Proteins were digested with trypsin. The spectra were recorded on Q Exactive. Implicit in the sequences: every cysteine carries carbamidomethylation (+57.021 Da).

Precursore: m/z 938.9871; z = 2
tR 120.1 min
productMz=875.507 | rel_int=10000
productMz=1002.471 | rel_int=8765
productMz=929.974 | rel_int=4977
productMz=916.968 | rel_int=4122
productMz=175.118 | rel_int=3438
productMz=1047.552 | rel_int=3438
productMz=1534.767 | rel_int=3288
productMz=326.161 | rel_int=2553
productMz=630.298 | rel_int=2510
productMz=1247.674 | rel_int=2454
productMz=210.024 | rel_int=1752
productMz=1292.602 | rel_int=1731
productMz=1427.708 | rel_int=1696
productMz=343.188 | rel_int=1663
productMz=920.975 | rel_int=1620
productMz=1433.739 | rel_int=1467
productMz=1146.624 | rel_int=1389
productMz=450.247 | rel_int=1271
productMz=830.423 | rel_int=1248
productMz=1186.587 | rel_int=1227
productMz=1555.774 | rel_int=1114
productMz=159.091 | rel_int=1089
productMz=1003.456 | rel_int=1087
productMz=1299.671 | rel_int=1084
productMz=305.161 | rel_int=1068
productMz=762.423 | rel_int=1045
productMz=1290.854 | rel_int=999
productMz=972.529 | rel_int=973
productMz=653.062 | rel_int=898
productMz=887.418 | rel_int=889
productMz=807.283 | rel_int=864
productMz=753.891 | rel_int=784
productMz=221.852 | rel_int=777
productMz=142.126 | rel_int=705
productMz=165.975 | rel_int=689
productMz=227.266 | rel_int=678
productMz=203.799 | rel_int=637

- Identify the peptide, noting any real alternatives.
  WRTGETVGDIALQQFR
Match confidence: near certain

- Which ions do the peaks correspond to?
  159.091 [immonium W], 175.118 [y1], 305.161 [y2-NH3], 326.161 [b2-NH3], 343.188 [b2], 450.247 [y3], 630.298 [b5], 762.423 [y6], 830.423 [b7], 875.507 [y7], 929.974 [precursor-H2O++], 972.529 [y8-H2O], 1002.471 [b9], 1047.552 [y9], 1146.624 [y10], 1186.587 [b11], 1247.674 [y11], 1299.671 [b12], 1427.708 [b13], 1433.739 [y13], 1534.767 [y14], 1555.774 [b14]